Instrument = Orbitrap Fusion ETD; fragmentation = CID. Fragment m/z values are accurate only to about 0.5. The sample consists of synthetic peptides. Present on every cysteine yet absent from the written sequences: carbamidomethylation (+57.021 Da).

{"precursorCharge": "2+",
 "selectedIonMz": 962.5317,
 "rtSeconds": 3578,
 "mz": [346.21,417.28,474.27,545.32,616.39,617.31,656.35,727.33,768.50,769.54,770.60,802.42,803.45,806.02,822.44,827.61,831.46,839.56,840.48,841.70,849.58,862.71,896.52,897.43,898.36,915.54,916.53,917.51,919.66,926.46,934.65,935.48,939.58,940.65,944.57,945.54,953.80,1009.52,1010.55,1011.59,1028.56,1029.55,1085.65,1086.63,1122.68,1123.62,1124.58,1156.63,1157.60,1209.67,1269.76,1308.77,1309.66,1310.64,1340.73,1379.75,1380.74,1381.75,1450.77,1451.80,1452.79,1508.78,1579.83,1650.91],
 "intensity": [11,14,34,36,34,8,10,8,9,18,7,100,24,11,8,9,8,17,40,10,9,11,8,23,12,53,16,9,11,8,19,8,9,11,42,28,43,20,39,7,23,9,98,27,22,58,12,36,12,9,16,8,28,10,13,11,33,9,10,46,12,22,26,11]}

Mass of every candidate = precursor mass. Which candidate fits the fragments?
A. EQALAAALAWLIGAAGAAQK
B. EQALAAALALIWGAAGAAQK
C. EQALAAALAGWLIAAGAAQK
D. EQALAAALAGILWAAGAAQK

(D)
Matched b and y ions per candidate: 15 for A, 15 for B, 17 for C and 21 for D.

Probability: 90%
Peak assignments: 346.21 is y3, 417.28 is y4, 474.27 is y5, 545.32 is y6, 616.39 is y7, 617.31 is y7 M+1, 768.50 is b8, 802.42 is y8, 803.45 is y8 M+1, 822.44 is b9-NH3, 839.56 is b9, 896.52 is b10, 897.43 is y9-H2O, 898.36 is y9-H2O M+1, 915.54 is y9, 916.53 is y9 M+1, 953.80 is prec-H2O^2, 1009.52 is b11, 1028.56 is y10, 1029.55 is y10 M+1, 1085.65 is y11, 1086.63 is y11 M+1, 1122.68 is b12, 1156.63 is y12, 1157.60 is y12 M+1, 1269.76 is y13, 1308.77 is b13, 1340.73 is y14, 1379.75 is b14, 1450.77 is b15